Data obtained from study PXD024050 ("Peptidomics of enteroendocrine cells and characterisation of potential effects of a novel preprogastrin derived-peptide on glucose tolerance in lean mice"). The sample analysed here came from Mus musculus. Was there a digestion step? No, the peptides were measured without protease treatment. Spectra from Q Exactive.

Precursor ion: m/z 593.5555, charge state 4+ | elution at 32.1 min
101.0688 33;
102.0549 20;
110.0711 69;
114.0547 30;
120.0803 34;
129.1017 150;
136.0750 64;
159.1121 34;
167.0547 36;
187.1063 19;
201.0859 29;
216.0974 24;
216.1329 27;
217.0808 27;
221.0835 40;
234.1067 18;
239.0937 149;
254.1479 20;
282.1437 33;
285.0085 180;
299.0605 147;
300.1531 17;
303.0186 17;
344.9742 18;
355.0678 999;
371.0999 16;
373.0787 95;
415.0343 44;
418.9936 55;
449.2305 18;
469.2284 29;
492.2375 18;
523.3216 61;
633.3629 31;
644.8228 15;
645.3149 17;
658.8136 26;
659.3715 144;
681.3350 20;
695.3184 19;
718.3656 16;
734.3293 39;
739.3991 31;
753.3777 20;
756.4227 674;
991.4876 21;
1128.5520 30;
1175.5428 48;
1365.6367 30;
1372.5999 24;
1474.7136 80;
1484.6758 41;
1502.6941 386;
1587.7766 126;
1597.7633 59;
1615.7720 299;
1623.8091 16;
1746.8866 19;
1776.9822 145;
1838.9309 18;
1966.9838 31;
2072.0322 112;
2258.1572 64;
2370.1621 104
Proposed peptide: (+42.01)-ASVSTHGNQEKSPHLPPLSKQS, 90%
Formula: C101H163N31O35; Intensity explained: 47%; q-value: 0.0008; Organism: Mus musculus; Neutral mass: 2370.193 Da; Order not shown by the fragments: S4-H6, G7-P13, P17-L18, S19-K20, Q21-S22
Fragment assignments:
m/z 234.1067: y2
m/z 449.2305: y4
m/z 659.3715: y6
m/z 756.4227: y7
m/z 1746.8866: y16
m/z 2072.0322: y19
m/z 2258.1572: y21
m/z 753.3777: y21^3
m/z 114.0547: b1
m/z 201.0859: b2
m/z 300.1531: b3
m/z 1365.6367: b13
m/z 1502.6941: b14
m/z 1615.7720: b15
m/z 216.0974: y2-18
m/z 217.0808: y2-17
m/z 739.3991: y7-17
m/z 1966.9838: y18-18
m/z 282.1437: b3-18
m/z 1484.6758: b14-18
m/z 1597.7633: b15-18
m/z 1587.7766: a15
m/z 159.1121: internal SV-28
m/z 187.1063: internal SV
m/z 216.1329: internal KS
m/z 523.3216: internal PPLSK
m/z 101.0688: Imm-Q
m/z 102.0549: Imm-E
m/z 110.0711: Imm-H